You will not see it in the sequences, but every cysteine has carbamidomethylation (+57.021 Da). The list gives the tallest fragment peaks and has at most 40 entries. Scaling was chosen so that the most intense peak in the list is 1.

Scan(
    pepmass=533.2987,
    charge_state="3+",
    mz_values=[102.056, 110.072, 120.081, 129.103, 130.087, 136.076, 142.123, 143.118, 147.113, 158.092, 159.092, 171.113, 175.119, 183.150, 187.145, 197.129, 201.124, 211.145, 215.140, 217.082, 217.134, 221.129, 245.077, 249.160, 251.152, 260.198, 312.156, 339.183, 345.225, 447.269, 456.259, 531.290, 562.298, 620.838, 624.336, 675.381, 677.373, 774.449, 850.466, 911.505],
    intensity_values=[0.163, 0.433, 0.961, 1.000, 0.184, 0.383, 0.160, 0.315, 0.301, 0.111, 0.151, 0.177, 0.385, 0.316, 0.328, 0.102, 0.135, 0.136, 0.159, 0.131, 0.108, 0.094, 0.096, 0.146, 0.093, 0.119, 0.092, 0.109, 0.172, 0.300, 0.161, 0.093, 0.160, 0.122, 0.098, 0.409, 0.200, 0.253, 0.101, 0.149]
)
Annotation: y1 +R = 175.119; y4 +GSK = 447.269; y5 +D = 562.298; y6 +I = 675.381; y7 +V = 774.449; y8 +H = 911.505; y8++ = 456.259; y11++ +SEL = 620.838; y12++ +L = 677.373; y1-NH3 = 158.092; a2 = 217.134; int. PL-CO = 183.150; int. LS = 201.124; int. PL = 211.145; int. SE = 217.082; int. LH = 251.152; immonium E = 102.056; immonium H = 110.072; immonium F = 120.081
Match: FPLSELHVIDGSKR
Match confidence: 0.90
PTMs: none
Formula: C72H116N20O21
Theoretical neutral mass: 1596.8624 Da
Bonds covered: 8 of 13
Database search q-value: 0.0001
Protein's organism: Neurospora crassa
Measured neutral mass: 1596.874 Da
Residues the ladder does not order: F1-P2, S4-L6, G11-K13

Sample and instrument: Taxonomy: Neurospora crassa. The digestion used trypsin. MS used: Q Exactive.